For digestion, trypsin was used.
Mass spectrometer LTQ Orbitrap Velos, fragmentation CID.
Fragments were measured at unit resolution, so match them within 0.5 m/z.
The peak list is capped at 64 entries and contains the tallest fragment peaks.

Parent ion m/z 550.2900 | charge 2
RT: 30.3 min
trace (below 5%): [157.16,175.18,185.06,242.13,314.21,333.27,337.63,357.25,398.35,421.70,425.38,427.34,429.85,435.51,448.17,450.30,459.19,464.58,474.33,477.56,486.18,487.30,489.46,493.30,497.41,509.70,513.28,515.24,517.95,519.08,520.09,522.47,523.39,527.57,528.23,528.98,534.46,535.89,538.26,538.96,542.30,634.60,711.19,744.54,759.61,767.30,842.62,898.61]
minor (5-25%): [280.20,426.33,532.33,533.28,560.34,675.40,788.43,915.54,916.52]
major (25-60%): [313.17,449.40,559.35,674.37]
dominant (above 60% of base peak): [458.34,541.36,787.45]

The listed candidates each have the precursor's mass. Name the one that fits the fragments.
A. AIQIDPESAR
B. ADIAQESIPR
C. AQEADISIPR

Choice A, AIQIDPESAR. Matches among the b and y ions: 15 for A, 2 for B and 3 for C.

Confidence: confident, 99%
Assigned peaks: y8^2+ (458.34); y7 (787.45); y6 (674.37); y8-H2O^2+ (449.40); y5 (559.35); b3 (313.17); y8 (915.54); b4 (426.33); y7 M+1 (788.43); y6 M+1 (675.40); y5^2+ (280.20); y5 M+1 (560.34); y8 M+1 (916.52); b2 (185.06); y3 (333.27); b4 M+1 (427.34)